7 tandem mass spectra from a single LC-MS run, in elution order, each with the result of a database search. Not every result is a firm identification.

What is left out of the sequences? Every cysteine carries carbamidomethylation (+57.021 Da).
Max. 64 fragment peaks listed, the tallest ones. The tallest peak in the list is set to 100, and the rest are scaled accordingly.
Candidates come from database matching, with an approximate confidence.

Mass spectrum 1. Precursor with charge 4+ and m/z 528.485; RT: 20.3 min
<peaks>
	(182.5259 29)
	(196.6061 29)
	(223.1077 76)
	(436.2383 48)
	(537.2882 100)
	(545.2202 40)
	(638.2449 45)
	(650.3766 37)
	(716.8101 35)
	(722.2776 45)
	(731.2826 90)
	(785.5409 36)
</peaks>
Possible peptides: {"SYGSMHHAAM[Oxidation]ADGELTTSTK": "possible", "SYGSM[Oxidation]HHAAMADGELTTSTK": "unlikely"}
Peak labels (best match):
<peaks>
	(182.5259 29) [none]
	(196.6061 29) [none]
	(223.1077 76) [a2]
	(436.2383 48) [y4]
	(537.2882 100) [y5]
	(545.2202 40) [b10^2+]
	(638.2449 45) [b12^2+]
	(650.3766 37) [y6]
	(716.8101 35) [none]
	(722.2776 45) [b14-18^2+]
	(731.2826 90) [b14^2+]
	(785.5409 36) [none]
</peaks>

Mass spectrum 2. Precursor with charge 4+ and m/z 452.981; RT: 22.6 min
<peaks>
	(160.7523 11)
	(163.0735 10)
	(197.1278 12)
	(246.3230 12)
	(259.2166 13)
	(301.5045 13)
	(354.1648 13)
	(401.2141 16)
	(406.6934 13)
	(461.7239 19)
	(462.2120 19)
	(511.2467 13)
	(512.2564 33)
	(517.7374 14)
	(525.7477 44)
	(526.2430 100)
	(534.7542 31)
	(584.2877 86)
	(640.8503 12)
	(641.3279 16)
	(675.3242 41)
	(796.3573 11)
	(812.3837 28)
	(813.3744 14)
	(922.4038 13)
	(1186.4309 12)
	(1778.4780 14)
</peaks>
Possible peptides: {"QLEASLVQQHYAEHR": "probable"}
Peak labels:
<peaks>
	(160.7523 11) [none]
	(163.0735 10) [none]
	(197.1278 12) [none]
	(246.3230 12) [none]
	(259.2166 13) [none]
	(301.5045 13) [none]
	(354.1648 13) [b3-17]
	(401.2141 16) [none]
	(406.6934 13) [y6^2+]
	(461.7239 19) [y7-18^2+]
	(462.2120 19) [y7-17^2+]
	(511.2467 13) [b5-18]
	(512.2564 33) [y4]
	(517.7374 14) [none]
	(525.7477 44) [y8-18^2+]
	(526.2430 100) [y8-17^2+]
	(534.7542 31) [y8^2+]
	(584.2877 86) [y9^2+]
	(640.8503 12) [none]
	(641.3279 16) [none]
	(675.3242 41) [y5]
	(796.3573 11) [none]
	(812.3837 28) [y6]
	(813.3744 14) [none]
	(922.4038 13) [none]
	(1186.4309 12) [none]
	(1778.4780 14) [none]
</peaks>

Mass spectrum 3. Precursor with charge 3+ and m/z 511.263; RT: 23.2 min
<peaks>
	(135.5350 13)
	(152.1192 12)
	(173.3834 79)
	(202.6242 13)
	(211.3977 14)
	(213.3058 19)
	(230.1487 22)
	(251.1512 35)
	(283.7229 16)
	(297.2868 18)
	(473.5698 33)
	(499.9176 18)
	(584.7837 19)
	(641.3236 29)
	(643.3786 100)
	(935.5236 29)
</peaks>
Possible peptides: {"LHLHFEHLNSER": "possible"}
Peak labels:
<peaks>
	(135.5350 13) [none]
	(152.1192 12) [none]
	(173.3834 79) [none]
	(202.6242 13) [none]
	(211.3977 14) [none]
	(213.3058 19) [none]
	(230.1487 22) [none]
	(251.1512 35) [b2]
	(283.7229 16) [none]
	(297.2868 18) [none]
	(473.5698 33) [y11^3+]
	(499.9176 18) [none]
	(584.7837 19) [y9^2+]
	(641.3236 29) [y10^2+]
	(643.3786 100) [none]
	(935.5236 29) [none]
</peaks>

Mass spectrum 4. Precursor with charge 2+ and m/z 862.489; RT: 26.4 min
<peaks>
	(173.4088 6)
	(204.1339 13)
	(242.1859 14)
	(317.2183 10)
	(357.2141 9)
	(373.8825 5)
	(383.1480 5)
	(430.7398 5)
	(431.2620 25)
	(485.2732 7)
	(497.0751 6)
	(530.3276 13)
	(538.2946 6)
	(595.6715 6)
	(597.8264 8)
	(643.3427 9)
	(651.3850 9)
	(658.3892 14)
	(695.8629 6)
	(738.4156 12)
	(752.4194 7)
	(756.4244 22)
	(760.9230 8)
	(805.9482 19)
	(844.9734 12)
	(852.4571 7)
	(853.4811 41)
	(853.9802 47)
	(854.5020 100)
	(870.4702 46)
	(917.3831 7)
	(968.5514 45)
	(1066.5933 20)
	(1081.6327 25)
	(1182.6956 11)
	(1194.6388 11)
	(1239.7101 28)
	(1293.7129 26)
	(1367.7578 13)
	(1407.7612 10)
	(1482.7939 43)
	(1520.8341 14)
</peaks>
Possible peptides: {"LKDQGTLNPVQVNIGK": "confident"}
Peak labels:
<peaks>
	(173.4088 6) [none]
	(204.1339 13) [y2]
	(242.1859 14) [b2]
	(317.2183 10) [y3]
	(357.2141 9) [b3]
	(373.8825 5) [none]
	(383.1480 5) [none]
	(430.7398 5) [none]
	(431.2620 25) [y4]
	(485.2732 7) [b4]
	(497.0751 6) [none]
	(530.3276 13) [y5]
	(538.2946 6) [int(PVQVN)]
	(595.6715 6) [none]
	(597.8264 8) [b11^2+]
	(643.3427 9) [b6]
	(651.3850 9) [int(PVQVNI)]
	(658.3892 14) [y6]
	(695.8629 6) [b13-17^2+]
	(738.4156 12) [b7-18]
	(752.4194 7) [b14-17^2+]
	(756.4244 22) [b7]
	(760.9230 8) [b14^2+]
	(805.9482 19) [y15^2+]
	(844.9734 12) [none]
	(852.4571 7) [b8-18]
	(853.4811 41) [precursor-18^2+]
	(853.9802 47) [precursor-17^2+]
	(854.5020 100) [y8]
	(870.4702 46) [b8]
	(917.3831 7) [none]
	(968.5514 45) [y9]
	(1066.5933 20) [b10]
	(1081.6327 25) [y10]
	(1182.6956 11) [y11]
	(1194.6388 11) [b11]
	(1239.7101 28) [y12]
	(1293.7129 26) [b12]
	(1367.7578 13) [y13]
	(1407.7612 10) [b13]
	(1482.7939 43) [y14]
	(1520.8341 14) [b14]
</peaks>

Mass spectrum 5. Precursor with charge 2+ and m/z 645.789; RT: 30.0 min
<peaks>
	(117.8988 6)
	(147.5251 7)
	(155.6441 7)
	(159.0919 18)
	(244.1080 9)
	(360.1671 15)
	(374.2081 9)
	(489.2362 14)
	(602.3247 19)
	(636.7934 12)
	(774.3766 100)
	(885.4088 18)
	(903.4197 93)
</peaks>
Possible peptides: {"GSGWEGDLDAQR": "probable"}
Peak labels:
<peaks>
	(117.8988 6) [none]
	(147.5251 7) [none]
	(155.6441 7) [none]
	(159.0919 18) [imm W]
	(244.1080 9) [int(GW)]
	(360.1671 15) [none]
	(374.2081 9) [y3]
	(489.2362 14) [y4]
	(602.3247 19) [y5]
	(636.7934 12) [precursor-18^2+]
	(774.3766 100) [y7]
	(885.4088 18) [y8-18]
	(903.4197 93) [y8]
</peaks>

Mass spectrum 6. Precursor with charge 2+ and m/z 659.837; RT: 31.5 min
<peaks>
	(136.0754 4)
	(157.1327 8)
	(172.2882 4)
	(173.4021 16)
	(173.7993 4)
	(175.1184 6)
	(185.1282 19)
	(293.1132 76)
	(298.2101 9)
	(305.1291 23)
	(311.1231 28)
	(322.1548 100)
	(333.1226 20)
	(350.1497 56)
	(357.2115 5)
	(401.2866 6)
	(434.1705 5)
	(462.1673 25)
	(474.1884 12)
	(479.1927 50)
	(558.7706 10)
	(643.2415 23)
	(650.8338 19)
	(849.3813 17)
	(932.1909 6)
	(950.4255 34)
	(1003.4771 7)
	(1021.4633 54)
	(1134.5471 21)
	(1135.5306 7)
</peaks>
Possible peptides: {"IAIATDEMDIAR": "probable"}
Peak labels:
<peaks>
	(136.0754 4) [none]
	(157.1327 8) [a2]
	(172.2882 4) [none]
	(173.4021 16) [none]
	(173.7993 4) [none]
	(175.1184 6) [y1]
	(185.1282 19) [b2]
	(293.1132 76) [none]
	(298.2101 9) [b3]
	(305.1291 23) [none]
	(311.1231 28) [none]
	(322.1548 100) [none]
	(333.1226 20) [none]
	(350.1497 56) [none]
	(357.2115 5) [int(AIAT)]
	(401.2866 6) [none]
	(434.1705 5) [none]
	(462.1673 25) [none]
	(474.1884 12) [none]
	(479.1927 50) [none]
	(558.7706 10) [y10-18^2+]
	(643.2415 23) [none]
	(650.8338 19) [precursor-18^2+]
	(849.3813 17) [y7]
	(932.1909 6) [none]
	(950.4255 34) [y8]
	(1003.4771 7) [none]
	(1021.4633 54) [y9]
	(1134.5471 21) [y10]
	(1135.5306 7) [none]
</peaks>

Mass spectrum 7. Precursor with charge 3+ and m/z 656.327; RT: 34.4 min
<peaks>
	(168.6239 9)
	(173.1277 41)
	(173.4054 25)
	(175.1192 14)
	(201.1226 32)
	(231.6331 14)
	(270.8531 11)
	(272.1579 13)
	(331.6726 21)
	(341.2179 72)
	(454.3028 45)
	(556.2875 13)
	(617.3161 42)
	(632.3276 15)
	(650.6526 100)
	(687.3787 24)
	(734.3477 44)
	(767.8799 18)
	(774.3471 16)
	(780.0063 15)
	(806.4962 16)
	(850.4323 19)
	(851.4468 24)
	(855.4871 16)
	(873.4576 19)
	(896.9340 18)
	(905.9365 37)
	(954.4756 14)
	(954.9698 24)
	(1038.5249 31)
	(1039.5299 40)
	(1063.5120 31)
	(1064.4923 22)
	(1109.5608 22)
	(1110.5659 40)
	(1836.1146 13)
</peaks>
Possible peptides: {"RFEVSDLSEIEAEMRR": "probable"}
Peak labels:
<peaks>
	(168.6239 9) [none]
	(173.1277 41) [none]
	(173.4054 25) [none]
	(175.1192 14) [y1]
	(201.1226 32) [none]
	(231.6331 14) [y3^2+]
	(270.8531 11) [none]
	(272.1579 13) [none]
	(331.6726 21) [y5^2+]
	(341.2179 72) [none]
	(454.3028 45) [none]
	(556.2875 13) [none]
	(617.3161 42) [y10^2+]
	(632.3276 15) [none]
	(650.6526 100) [precursor-17^3+]
	(687.3787 24) [none]
	(734.3477 44) [b6]
	(767.8799 18) [y13^2+]
	(774.3471 16) [none]
	(780.0063 15) [none]
	(806.4962 16) [none]
	(850.4323 19) [none]
	(851.4468 24) [none]
	(855.4871 16) [none]
	(873.4576 19) [none]
	(896.9340 18) [b15^2+]
	(905.9365 37) [y15^2+]
	(954.4756 14) [none]
	(954.9698 24) [none]
	(1038.5249 31) [none]
	(1039.5299 40) [none]
	(1063.5120 31) [b9]
	(1064.4923 22) [none]
	(1109.5608 22) [none]
	(1110.5659 40) [none]
	(1836.1146 13) [none]
</peaks>

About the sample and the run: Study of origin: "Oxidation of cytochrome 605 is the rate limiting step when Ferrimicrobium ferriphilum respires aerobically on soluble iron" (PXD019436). The sample derives from Ferrimicrobium acidiphilum DSM 19497. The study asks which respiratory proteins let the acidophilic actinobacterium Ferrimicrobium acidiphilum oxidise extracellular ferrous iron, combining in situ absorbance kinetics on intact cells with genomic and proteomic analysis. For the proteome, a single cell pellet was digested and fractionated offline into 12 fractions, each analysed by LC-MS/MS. Sample conditions: strain: DSM 19497; material: cells. Digest: trypsin. Precursors were fragmented using HCD; instrument: Orbitrap Fusion.